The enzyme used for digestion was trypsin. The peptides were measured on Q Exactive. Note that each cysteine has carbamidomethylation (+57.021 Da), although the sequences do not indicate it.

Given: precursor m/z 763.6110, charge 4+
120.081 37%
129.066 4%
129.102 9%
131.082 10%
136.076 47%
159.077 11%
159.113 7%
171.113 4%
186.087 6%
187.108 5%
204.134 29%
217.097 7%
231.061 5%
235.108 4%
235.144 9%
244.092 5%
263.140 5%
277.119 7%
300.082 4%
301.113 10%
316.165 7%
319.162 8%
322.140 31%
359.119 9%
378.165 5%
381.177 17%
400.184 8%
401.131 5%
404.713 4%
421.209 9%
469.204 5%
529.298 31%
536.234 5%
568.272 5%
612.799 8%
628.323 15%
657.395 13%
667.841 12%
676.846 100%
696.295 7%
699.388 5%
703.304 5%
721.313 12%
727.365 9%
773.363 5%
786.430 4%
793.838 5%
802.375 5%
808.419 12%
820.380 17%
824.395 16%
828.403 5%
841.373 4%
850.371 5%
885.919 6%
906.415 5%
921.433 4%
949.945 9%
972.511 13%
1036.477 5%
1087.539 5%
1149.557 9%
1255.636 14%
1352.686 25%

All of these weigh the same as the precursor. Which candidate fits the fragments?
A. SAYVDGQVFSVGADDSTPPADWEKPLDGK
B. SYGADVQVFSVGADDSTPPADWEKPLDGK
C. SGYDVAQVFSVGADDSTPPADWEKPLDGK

A, peptide SAYVDGQVFSVGADDSTPPADWEKPLDGK.

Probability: 99%
Fragment annotation: immonium F = 120.081; internal GA = 129.066; y1-H2O = 129.102; a2 = 131.082; immonium Y = 136.076; b2 = 159.077; internal GQ = 186.087; y2-NH3 = 187.108; y2 = 204.134; internal DD = 231.061; internal AY = 235.108; internal YV-CO = 235.144; internal GAD = 244.092; internal YV = 263.140; internal DGQ = 301.113; y3 = 319.162; b3 = 322.140; internal GADD = 359.119; internal YVD = 378.165; internal PPAD = 381.177; internal VDGQ = 400.184; b4 = 421.209; y5 = 529.298; b5 = 536.234; y11²⁺ = 628.323; y6 = 657.395; y12-H2O²⁺ = 667.841; y12²⁺ = 676.846; internal PPADWE = 696.295; b7-H2O = 703.304; b7 = 721.313; y13²⁺ = 727.365; y7 = 786.430; b8-H2O = 802.375; b8 = 820.380; y15²⁺ = 828.403; y16²⁺ = 885.919; y17²⁺ = 921.433; y18²⁺ = 949.945; y8 = 972.511; b10-H2O = 1036.477; y9 = 1087.539; y11 = 1255.636; y12 = 1352.686